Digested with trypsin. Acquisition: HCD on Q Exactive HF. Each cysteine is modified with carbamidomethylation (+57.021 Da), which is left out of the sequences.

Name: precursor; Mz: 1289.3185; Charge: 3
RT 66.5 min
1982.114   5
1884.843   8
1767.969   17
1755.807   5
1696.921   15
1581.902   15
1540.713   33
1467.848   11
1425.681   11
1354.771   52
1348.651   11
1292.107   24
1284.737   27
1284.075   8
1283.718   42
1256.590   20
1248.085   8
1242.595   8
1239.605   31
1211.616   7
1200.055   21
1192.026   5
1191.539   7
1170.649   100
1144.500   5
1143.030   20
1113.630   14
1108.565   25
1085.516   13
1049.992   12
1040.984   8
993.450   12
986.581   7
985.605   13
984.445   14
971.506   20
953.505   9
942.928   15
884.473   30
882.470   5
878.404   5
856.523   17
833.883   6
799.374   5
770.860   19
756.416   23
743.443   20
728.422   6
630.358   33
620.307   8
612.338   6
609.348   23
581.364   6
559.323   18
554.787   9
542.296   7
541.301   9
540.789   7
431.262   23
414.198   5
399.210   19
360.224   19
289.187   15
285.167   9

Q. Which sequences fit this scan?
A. AGRNPLFQSHMWDGSAETLADNLAIGQELLAQAAAAK
Posterior probability: 99%

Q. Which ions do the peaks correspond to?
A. 285.167 = b3 | 289.187 = y3 | 360.224 = y4 | 399.210 = b4 | 414.198 = int(LADN) | 431.262 = y5 | 542.296 = y6-NH3 | 554.787 = b10++ | 559.323 = y6 | 609.348 = b6 | 620.307 = b11++ | 630.358 = y7 | 728.422 = a7 | 743.443 = y8 | 756.416 = b7 | 770.860 = b13++ | 799.374 = b14++ | 833.883 = b15-H2O++ | 856.523 = y9 | 878.404 = b16++ | 884.473 = b8 | 942.928 = b17++ | 953.505 = b9-H2O | 971.506 = b9 | 984.445 = b18-H2O++ | 993.450 = b18++ | 1040.984 = b19-H2O++ | 1049.992 = b19++ | 1085.516 = b20++ | 1108.565 = b10 | 1113.630 = y11 | 1143.030 = b21++ | 1170.649 = y12 | 1191.539 = b22-NH3++ | 1200.055 = b22++ | 1211.616 = a11 | 1239.605 = b11 | 1248.085 = b23-NH3++ | 1256.590 = b23++ | 1292.107 = b24++ | 1348.651 = b25++ | 1354.771 = y14 | 1425.681 = b12 | 1467.848 = y15 | 1540.713 = b13 | 1581.902 = y16 | 1696.921 = y17 | 1755.807 = b16 | 1767.969 = y18 | 1884.843 = b17

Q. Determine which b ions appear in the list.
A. b3, b4, b6, b7, b8, b9, b10, b11, b12, b13, b14, b16, b17, b18, b19, b20, b21, b22, b23, b24 and b25.